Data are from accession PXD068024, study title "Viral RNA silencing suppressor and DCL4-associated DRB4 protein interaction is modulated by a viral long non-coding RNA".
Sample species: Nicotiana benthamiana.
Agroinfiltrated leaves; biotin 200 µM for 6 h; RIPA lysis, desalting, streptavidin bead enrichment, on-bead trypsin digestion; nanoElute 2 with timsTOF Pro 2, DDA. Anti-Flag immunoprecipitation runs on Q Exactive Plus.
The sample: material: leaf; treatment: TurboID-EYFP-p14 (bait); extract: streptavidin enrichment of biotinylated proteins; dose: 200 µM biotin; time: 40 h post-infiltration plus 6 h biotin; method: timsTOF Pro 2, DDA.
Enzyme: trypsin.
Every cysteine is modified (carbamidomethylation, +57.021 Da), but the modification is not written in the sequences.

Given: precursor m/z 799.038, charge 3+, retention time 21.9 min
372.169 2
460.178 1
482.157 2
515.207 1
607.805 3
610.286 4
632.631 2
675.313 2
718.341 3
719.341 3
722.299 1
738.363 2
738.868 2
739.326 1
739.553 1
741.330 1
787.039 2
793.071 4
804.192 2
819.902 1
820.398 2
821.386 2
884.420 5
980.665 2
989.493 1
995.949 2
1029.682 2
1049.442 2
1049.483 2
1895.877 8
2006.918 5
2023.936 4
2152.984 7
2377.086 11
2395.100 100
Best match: ELEQQEYFNPQIADEEREK
How sure: high, 90%
Mods: none | Formula: C103H155N27O39 | Bonds covered: 8 of 18 | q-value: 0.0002 | Precursor neutral mass: 2394.092 Da | Order taken from the database: E1-L2, F8-N9, P10-Q11, I12-K19
Marked peaks: 2395.100 [prec], 1895.877 [y15], 2152.984 [y17], 884.420 [y14^2], 2006.918 [y16-17], 2023.936 [y16], 610.286 [b5-18], 607.805 [y10^2], 820.398 [y13^2+i], 738.363 [y12^2], 738.868 [y12^2+i], 819.902 [y13^2], 989.493 [y8], 739.326 [b6-18]